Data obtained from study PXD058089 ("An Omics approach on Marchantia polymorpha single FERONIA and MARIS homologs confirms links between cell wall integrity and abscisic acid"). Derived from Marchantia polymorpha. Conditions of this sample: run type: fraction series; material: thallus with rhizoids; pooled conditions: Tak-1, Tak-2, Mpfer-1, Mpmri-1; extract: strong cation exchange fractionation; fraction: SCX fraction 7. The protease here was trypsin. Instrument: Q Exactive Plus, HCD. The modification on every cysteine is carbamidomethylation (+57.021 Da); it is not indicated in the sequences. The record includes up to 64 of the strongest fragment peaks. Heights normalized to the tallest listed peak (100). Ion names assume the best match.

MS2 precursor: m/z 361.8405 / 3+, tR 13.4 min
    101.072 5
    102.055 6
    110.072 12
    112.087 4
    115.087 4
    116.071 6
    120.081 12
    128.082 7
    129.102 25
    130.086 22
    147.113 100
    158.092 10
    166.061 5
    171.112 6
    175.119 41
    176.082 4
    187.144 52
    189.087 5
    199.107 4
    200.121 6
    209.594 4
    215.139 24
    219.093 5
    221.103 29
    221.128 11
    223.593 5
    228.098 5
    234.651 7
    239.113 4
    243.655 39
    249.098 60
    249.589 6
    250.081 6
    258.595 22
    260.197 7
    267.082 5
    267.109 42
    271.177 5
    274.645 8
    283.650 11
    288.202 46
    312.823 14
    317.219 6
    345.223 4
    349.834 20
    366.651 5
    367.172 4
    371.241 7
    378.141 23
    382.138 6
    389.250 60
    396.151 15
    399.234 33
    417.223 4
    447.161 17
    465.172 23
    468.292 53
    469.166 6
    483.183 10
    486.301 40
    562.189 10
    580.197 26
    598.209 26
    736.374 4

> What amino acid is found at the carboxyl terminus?
Residue: arginine (R).

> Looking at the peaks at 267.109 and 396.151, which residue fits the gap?
Spacing 129.042 -> glutamate (E), residue mass 129.043.

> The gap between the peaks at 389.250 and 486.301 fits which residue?
The match is proline (P): gap 97.051, residue mass 97.053.

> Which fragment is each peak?
175.119 → y1 +R
288.202 → y2 +L
389.250 → y3 +T
486.301 → y4 +P
243.655 → y4++
267.109 → b2 +EH
396.151 → b3 +E
483.183 → b4 +S
598.209 → b5 +D
158.092 → y1-NH3
271.177 → y2-NH3
371.241 → y3-H2O
468.292 → y4-H2O
234.651 → y4-H2O++
249.098 → b2-H2O
378.141 → b3-H2O
465.172 → b4-H2O
580.197 → b5-H2O
102.055 → a1
239.113 → a2
171.112 → int(PT-CO)
187.144 → int(TL-CO)
199.107 → int(PT)
215.139 → int(TL)
469.166 → int(HESD)
110.072 → immonium H
112.087 → immonium R-NH3

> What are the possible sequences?
EHESDPTLR [99%]